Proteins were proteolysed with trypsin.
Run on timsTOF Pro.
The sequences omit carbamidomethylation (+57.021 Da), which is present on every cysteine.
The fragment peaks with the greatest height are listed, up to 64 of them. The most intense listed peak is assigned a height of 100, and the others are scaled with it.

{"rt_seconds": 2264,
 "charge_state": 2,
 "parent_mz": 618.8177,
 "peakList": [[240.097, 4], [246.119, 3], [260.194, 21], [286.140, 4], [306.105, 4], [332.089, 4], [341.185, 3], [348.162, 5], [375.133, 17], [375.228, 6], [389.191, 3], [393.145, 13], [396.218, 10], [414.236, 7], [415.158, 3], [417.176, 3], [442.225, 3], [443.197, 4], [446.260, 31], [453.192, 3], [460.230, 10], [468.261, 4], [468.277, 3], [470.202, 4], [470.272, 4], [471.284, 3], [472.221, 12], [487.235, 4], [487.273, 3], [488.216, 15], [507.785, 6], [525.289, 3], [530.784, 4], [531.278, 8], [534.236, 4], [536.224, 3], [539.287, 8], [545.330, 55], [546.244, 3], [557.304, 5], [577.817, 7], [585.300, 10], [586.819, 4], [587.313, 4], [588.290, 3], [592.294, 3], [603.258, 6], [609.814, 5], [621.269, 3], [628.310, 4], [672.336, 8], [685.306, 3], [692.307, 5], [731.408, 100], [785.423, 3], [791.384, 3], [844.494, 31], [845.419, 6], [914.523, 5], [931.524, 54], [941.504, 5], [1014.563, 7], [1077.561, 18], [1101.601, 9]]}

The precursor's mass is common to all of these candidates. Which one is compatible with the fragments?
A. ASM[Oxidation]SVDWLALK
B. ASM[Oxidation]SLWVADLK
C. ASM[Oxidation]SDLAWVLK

The answer is B. For the b and y ions, the match counts are 4 for A, 10 for B and 4 for C.

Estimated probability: 0.99
Peak identities: y2 260.194, y3 375.228, y4 446.260, y5 545.330, y6 731.408, y7 844.494, y8 931.524, b4 393.145, b6 692.307, b7 791.384, y7-NH3 2+ 414.236, y9-CH4SO 1014.563, y9-H2O 2+ 530.784, y10-CH4SO 1101.601, b4-H2O 375.133, b5-H2O 488.216, b6-CH4SO 628.310, prec-CH4SO 2+ 586.819, prec-H2O 2+ 609.814, internal VAD 286.140, internal M[Oxidation]SL 348.162, internal WVAD 472.221, internal M[Oxidation]SLW 534.236